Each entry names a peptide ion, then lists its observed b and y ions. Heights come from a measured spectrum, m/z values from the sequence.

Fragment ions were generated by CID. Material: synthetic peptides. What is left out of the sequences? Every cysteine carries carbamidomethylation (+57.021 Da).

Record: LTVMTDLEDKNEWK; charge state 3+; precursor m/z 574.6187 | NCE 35
804.882 [0.160] (y13++)
754.359 [1.000] (y12++)
704.824 [0.260] (y11++)
695.332 [0.020] (b12++)
639.304 [0.080] (y10++)
588.780 [0.010] (y9++)
531.267 [0.050] (y8++)
333.192 [0.040] (y2)
215.139 [0.080] (b2)

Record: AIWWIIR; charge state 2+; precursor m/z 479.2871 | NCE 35
783.455 [0.086] (b6)
773.446 [0.700] (y5)
670.371 [0.143] (b5)
587.366 [0.271] (y4)
557.287 [0.086] (b4)
443.769 [0.043] (y6++)
401.287 [0.271] (y3)
387.227 [1.000] (y5++)
371.208 [0.129] (b3)
288.203 [0.129] (y2)
185.128 [0.129] (b2)
175.119 [0.086] (y1)

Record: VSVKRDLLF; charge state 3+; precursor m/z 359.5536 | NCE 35
489.293 [0.930] (y8++)
456.287 [1.000] (b8++)
445.777 [0.230] (y7++)
399.745 [0.030] (b7++)
396.242 [0.010] (y6++)
343.203 [0.020] (b6++)
187.108 [0.060] (b2)
166.086 [0.290] (y1)

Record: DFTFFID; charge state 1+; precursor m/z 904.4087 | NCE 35
789.382 [0.060] (y6)
771.371 [1.000] (b6)
658.287 [0.440] (b5)
642.313 [0.060] (y5)
541.266 [0.040] (y4)
511.219 [0.030] (b4)
394.197 [0.020] (y3)
364.150 [0.010] (b3)